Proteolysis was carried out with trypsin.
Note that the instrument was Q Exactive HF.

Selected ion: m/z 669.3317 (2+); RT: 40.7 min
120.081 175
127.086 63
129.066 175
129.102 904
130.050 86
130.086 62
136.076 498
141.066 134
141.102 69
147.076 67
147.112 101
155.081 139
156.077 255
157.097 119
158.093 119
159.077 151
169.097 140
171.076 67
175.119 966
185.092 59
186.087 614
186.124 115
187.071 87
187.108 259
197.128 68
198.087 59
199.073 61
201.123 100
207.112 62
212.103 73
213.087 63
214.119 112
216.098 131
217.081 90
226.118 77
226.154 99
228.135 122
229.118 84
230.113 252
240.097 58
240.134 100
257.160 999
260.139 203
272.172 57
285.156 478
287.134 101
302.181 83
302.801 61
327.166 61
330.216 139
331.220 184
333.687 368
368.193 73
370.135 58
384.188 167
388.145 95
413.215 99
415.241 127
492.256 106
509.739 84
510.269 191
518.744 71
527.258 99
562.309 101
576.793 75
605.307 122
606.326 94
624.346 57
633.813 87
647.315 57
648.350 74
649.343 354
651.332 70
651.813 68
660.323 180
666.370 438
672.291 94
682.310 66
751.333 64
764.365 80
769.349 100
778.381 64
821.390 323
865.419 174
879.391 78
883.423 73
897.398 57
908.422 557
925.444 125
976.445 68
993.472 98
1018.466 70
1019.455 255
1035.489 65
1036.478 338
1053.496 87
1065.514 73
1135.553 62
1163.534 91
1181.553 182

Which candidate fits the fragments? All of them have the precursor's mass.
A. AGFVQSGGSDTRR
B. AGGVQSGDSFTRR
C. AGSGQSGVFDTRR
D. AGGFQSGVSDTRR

The answer is AGGVQSGDSFTRR, option B. The matched b and y ions number 7 for A, 15 for B, 7 for C and 8 for D.

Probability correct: 99%
Fragment ions: y1 (175.119) | y2 (331.220) | y5 (666.370) | y8 (925.444) | y9 (1053.496) | y9++ (527.258) | y10++ (576.793) | y11++ (605.307) | y12++ (633.813) | b2 (129.066) | b3 (186.087) | b4 (285.156) | b5 (413.215) | b8 (672.291) | b12 (1163.534) | y3-NH3 (415.241) | y4-NH3 (562.309) | y5-H2O (648.350) | y5-NH3 (649.343) | y6-NH3 (764.365) | y7-NH3 (821.390) | y8-NH3 (908.422) | y9-H2O (1035.489) | y9-NH3 (1036.478) | y9-NH3++ (518.744) | y10-NH3 (1135.553) | a3 (158.093) | a4 (257.160) | p-H2O++ (660.323) | int. GGV (214.119) | int. QSGD (388.145) | int. SFTR (492.256) | Imm-F (120.081)